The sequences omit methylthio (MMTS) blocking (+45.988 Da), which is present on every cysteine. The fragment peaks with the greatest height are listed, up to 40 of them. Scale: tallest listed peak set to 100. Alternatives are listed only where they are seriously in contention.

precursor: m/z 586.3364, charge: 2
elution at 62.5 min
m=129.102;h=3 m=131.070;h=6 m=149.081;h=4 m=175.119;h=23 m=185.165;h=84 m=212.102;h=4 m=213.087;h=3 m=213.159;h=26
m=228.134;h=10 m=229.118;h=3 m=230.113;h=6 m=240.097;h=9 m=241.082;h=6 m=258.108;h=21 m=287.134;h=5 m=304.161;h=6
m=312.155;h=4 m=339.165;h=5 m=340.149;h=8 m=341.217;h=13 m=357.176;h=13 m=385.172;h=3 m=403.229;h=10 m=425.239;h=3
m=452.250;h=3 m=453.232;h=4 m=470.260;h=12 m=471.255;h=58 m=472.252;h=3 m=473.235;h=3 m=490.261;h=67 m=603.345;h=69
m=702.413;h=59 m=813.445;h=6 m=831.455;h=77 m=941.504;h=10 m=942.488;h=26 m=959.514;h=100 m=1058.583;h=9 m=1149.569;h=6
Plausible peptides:
* LVQEVISVER (prob. 0.99)
PTMs: none | Elemental formula: C51H90N14O17 | Theoretical neutral mass: 1170.6608 Da | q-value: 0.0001 | Protein match: Uncharacterized protein (AXG93_1865s1270, A0A176WGR3) | Location: 806-815
Ions assigned:
- y1+, 175.119
- a2+, 185.165
- b2+, 213.159
- int VQ, 228.134
- int EV, 229.118
- int QE-CO, 230.113
- int QE-H2O, 240.097
- int QE, 258.108
- y2-NH3+, 287.134
- y2+, 304.161
- int VQE-H2O, 339.165
- b3+, 341.217
- int VQE, 357.176
- y3+, 403.229
- b4-H2O+, 452.250
- b4-NH3+, 453.232
- b4+, 470.260
- y8-H2O++, 471.255
- y4-H2O+, 472.252
- y4-NH3+, 473.235
- y4+, 490.261
- y5+, 603.345
- y6+, 702.413
- y7-H2O+, 813.445
- y7+, 831.455
- y8-H2O+, 941.504
- y8-NH3+, 942.488
- y8+, 959.514
- y9+, 1058.583

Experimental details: The sample was sourced from Marchantia polymorpha. Protease used: trypsin. Fragmentation by HCD; spectra measured on Orbitrap Exploris 480.